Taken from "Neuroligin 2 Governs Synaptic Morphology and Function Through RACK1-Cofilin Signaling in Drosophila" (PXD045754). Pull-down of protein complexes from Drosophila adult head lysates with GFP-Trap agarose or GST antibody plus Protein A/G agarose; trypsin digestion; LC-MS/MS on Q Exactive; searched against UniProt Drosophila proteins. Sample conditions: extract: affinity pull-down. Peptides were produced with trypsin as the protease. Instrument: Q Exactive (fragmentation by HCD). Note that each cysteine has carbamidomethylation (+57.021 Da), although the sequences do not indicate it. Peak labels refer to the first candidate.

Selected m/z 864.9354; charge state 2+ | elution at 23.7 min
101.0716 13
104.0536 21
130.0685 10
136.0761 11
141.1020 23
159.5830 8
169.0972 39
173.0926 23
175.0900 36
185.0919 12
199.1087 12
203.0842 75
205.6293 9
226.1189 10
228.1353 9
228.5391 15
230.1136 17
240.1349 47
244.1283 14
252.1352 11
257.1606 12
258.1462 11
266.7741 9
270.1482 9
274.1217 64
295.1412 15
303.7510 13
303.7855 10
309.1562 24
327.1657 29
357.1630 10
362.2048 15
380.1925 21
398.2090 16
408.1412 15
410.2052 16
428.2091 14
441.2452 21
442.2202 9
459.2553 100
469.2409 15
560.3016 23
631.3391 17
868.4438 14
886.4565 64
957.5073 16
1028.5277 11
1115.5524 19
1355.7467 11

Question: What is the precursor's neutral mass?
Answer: Using (m/z − 1.00728) × 2, the mass is 1727.856 Da.

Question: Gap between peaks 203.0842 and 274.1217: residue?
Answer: A residue mass of 71.0371, that of alanine (A), matches the observed gap of 71.0375.

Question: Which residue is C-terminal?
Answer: Residue: lysine (K).

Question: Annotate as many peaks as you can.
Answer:
y4: 459.2553
b2: 203.0842
y9: 886.4565
b3: 274.1217
internal PAA: 240.1349
internal PA: 169.0972
a2: 175.0900
internal PAAS: 327.1657
internal PA-28: 141.1020
y5: 560.3016
internal AT: 173.0926
immonium M: 104.0536
y4-18: 441.2452
y12: 1115.5524
internal AAS: 230.1136
y6: 631.3391
y10: 957.5073
internal PAASAA: 469.2409
y3: 362.2048
internal AAT: 244.1283
internal PSAAT: 428.2091
y9-18: 868.4438
immonium Q: 101.0716
internal TP: 199.1087
y2-18: 257.1606
internal PS: 185.0919
y11: 1028.5277
y2-17: 258.1462
b4-18: 357.1630
internal AAT-18: 226.1189

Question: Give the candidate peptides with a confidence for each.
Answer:
1. MAATPAASAAPSAATPSQK (prob. 0.99)

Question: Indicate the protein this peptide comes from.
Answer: RE43130p (Dmel\CG8630, Q9VFX5), residues 25 to 43.

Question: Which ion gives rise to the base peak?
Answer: The ion y4 gives the peak at m/z 459.2553; it corresponds to the last 4 residues (PSQK), charge 1+.

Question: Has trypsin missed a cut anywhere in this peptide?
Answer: Zero.